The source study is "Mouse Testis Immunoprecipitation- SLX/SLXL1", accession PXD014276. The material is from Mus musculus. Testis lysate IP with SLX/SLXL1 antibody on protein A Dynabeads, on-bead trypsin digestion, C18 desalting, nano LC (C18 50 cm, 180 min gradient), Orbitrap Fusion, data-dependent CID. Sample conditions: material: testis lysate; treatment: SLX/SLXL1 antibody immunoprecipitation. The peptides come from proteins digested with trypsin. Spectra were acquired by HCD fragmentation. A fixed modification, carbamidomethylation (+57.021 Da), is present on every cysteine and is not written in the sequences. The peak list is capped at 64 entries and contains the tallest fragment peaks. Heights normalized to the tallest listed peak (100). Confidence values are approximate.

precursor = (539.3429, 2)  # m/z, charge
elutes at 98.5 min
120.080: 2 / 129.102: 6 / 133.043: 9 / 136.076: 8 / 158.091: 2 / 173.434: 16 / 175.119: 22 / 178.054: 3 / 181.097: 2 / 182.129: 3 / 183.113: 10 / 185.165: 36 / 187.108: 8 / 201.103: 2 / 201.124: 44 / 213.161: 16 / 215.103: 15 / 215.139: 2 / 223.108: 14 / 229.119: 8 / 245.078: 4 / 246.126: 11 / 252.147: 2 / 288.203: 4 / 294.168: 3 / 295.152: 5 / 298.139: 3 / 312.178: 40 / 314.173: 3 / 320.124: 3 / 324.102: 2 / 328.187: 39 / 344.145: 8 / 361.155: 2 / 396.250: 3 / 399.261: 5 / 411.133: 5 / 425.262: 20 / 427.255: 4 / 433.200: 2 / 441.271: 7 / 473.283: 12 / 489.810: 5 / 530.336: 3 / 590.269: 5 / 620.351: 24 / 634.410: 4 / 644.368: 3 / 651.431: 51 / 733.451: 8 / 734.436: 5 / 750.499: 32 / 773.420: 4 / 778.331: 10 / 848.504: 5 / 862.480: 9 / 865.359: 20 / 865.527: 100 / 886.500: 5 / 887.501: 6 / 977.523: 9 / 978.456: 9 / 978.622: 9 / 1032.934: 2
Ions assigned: y1-NH3 (158.091), y1 (175.119), a2 (185.165), int. DV-CO (187.108), int. LD-CO (201.124), b2 (213.161), int. DV (215.103), int. LD (229.119), y2-H2O (294.168), y2-NH3 (295.152), y2 (312.178), b3 (328.187), a4 (399.261), y3 (425.262), b4 (427.255), int. LDVL (441.271), y8++ (489.810), precursor-H2O++ (530.336), y5-NH3 (634.410), y5 (651.431), y6 (750.499), y7-NH3 (848.504), y7 (865.527)
Candidate sequences:
1) VLDVLLLHR - confident
Mods: none
Calculated mass: 1076.6706 Da
Precursor mass error: +0.6 ppm
Intensity explained: 63%
Backbone bonds with an ion: 7 of 8
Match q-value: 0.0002
Source protein: Tudor domain-containing protein 6 (Tdrd6, P61407)
Residues: 170-178
Organism: Mus musculus
Measured neutral mass: 1076.671 Da
Residues the ladder does not order: none